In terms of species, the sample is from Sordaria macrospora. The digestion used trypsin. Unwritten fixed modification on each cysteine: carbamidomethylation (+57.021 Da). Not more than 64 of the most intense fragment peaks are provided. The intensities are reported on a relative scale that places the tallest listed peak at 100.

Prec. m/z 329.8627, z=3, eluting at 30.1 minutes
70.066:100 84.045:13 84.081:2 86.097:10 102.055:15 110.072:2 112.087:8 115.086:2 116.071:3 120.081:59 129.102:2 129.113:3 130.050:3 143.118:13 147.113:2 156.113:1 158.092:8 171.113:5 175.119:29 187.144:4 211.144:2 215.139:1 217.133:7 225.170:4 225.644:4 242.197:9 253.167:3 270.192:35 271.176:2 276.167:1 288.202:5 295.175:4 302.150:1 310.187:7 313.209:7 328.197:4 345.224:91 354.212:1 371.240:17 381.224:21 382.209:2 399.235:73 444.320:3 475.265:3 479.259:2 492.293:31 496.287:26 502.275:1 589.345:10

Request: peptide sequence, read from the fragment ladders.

Precursor (3+) at m/z 329.8627: neutral mass 986.566 Da.

y series, C-terminal end first, starting from the mass of water plus a proton (19.018):
y1 175.119: +156.101 = R
y2 288.202: +113.083 = L/I
y3 345.224: +57.022 = G
y4 492.293: +147.069 = F
y5 589.345: +97.052 = P
Taking the last y ion from MH+ leaves 398.23 = residues left unassigned

b-ion ladder, read starting at the N-terminus, from a single proton (1.007):
b2 270.192: +269.185 = a gap, perhaps L/I + R
b3 399.235: +129.043 = E
b4 496.287: +97.052 = P

These singly charged ions give only part of the sequence: (269.185 Da)EPFGLR. L is written for L/I.

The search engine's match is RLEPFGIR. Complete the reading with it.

Gap 269.185 -> RL (269.185)
The peptide's calculated mass is 986.566 Da.

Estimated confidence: 99%
Fragment assignments: 70.066 imm P, 84.045 imm E-H2O, 86.097 imm L/I, 102.055 imm E, 112.087 imm R-NH3, 120.081 imm F, 129.113 a1, 143.118 int. GI-CO, 158.092 y1-NH3, 171.113 int. GI, 175.119 y1, 242.197 a2, 253.167 b2-NH3, 270.192 b2, 271.176 y2-NH3, 288.202 y2, 295.175 y5++, 302.150 int. PFG, 328.197 y3-NH3, 345.224 y3, 371.240 a3, 381.224 b3-H2O, 382.209 b3-NH3, 399.235 b3, 475.265 y4-NH3, 479.259 b4-NH3, 492.293 y4, 496.287 b4, 589.345 y5